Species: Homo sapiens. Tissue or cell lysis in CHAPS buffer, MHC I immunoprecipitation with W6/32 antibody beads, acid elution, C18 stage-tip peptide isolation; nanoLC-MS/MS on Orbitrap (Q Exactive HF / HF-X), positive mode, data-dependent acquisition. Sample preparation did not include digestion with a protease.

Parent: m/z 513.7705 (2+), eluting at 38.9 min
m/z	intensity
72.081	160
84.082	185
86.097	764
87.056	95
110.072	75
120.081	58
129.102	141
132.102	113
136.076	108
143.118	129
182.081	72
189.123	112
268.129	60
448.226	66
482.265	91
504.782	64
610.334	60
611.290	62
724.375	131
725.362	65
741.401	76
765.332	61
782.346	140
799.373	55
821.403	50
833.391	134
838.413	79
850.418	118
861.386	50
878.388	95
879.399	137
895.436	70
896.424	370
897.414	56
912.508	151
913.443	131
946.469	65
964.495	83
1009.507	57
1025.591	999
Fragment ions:
y1+	132.10
y2+	189.12
y8+	913.44
b4+	482.27
b5+	610.33
b6+	724.38
b7+	838.41
b8+	895.44
b8++	448.23
y7-NH3+	799.37
y8-NH3+	896.42
b7-NH3+	821.40
int(PRDQN)	611.29
L/I immonium	86.10
N immonium	87.06
Candidates: {"LPRDQNNGL": "99%"}
Molecular formula: C42H71N15O15
Calculated monoisotopic mass: 1025.5254 Da
Mass error: +1.0 ppm
Bonds covered: 6 of 8
Protein match: Kinase D-interacting substrate of 220 kDa (KIDINS220, Q9ULH0)
Protein positions: 1168-1176
Order taken from the database: P2-D4